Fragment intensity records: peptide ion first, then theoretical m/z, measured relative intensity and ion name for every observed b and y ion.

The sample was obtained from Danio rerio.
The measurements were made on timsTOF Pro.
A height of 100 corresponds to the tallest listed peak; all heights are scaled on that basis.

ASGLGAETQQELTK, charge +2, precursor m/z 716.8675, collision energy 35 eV
248.160:70.2% y2;
329.182:56.2% b4;
361.245:66.7% y3;
386.203:100.0% b5;
457.241:79.0% b6;
490.287:63.1% y4;
586.283:33.3% b7;
618.346:33.3% y5;
687.331:82.5% b8;
746.404:43.8% y6;
847.452:82.5% y7;
976.495:52.6% y8;
1047.532:35.1% y9;
1104.553:42.1% y10

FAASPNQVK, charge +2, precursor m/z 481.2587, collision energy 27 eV
219.113:12.1% b2;
246.181:2.5% y2;
290.150:3.0% b3;
374.240:14.4% y3;
377.182:11.2% b4;
474.235:2.1% b5;
488.283:40.8% y4;
585.336:100.0% y5;
672.367:29.6% y6;
716.336:6.1% b7;
743.405:34.4% y7;
814.442:33.2% y8;
815.405:2.0% b8

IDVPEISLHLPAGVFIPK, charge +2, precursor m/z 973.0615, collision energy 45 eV
357.250:49.3% y3;
504.318:100.0% y4;
554.282:31.2% b5;
660.408:13.0% y6;
667.366:45.5% b6;
754.398:11.7% b7;
828.498:57.1% y8;
867.482:31.2% b8;
941.582:35.1% y9;
1004.541:15.6% b9;
1078.641:42.8% y10;
1117.625:16.9% b10;
1191.725:37.7% y11;
1214.678:16.9% b11;
1278.757:64.9% y12;
1520.884:13.0% y14

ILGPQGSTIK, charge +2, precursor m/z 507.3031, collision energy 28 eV
227.175:9.8% b2;
260.197:6.6% y2;
284.197:12.4% b3;
361.245:32.9% y3;
448.277:22.0% y4;
505.298:44.0% y5;
509.308:10.3% b5;
566.330:2.1% b6;
633.357:30.6% y6;
730.409:48.5% y7;
754.409:5.3% b8;
787.431:100.0% y8;
900.515:24.8% y9